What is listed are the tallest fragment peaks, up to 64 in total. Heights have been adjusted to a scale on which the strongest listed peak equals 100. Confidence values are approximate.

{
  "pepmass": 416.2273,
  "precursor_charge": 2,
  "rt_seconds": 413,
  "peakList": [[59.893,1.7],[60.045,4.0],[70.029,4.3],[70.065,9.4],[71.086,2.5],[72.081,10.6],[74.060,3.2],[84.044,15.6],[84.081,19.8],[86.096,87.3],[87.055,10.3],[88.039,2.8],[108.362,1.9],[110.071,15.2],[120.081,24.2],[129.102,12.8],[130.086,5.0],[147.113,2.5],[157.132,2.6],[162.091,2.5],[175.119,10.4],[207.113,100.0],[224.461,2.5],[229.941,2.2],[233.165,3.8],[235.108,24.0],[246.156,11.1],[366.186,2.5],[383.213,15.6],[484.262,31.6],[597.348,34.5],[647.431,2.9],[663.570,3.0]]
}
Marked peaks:
- 175.119: y1
- 246.156: y2
- 383.213: y3
- 484.262: y4
- 597.348: y5
- 235.108: b2
- 366.186: y3-NH3
- 60.045: a1
- 207.113: a2
- 74.060: Imm-T
- 86.096: Imm-L/I
- 110.071: Imm-H
- 120.081: Imm-F
Top hit: SFLTHAR
Certainty: almost certain, 99%
Modifications: none; Chemical formula: C37H58N12O10; Monoisotopic mass: 830.4399 Da; Mass error: +0.2 ppm; Intensity explained: 75%; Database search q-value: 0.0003; Protein: Probable nicotinate-nucleotide pyrophosphorylase [carboxylating] (nadC, O25909); Species: Helicobacter pylori; Residues the ladder does not order: S1-F2

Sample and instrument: Sample details: organism: Helicobacter pylori. The protease here was trypsin.